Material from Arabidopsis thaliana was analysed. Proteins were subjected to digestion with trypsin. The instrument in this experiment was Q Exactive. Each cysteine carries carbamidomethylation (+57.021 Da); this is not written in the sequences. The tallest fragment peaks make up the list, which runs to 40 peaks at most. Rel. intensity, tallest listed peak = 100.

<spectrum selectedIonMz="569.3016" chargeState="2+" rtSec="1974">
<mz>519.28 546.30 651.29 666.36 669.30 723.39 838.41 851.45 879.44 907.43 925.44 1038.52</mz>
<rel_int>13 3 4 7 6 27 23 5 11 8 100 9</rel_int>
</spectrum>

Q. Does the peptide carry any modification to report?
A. Yep: deamidation on N4.

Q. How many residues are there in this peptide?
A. The peptide is 11 residues long.

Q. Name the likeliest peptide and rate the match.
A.
1) VLSN[Deamidated]GFSSLGR: 0.99

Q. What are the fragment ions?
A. y5 at 519.28; y6 at 666.36; y7 at 723.39; y8 at 838.41; y9 at 925.44; y10 at 1038.52; y9-H2O at 907.43

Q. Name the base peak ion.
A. mz=925.44; ion=y9; description=the last 9 residues (SNGFSSLGR), charge 1+

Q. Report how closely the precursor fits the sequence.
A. The mass error is +5.3 ppm, as the calculated m/z is 569.2986.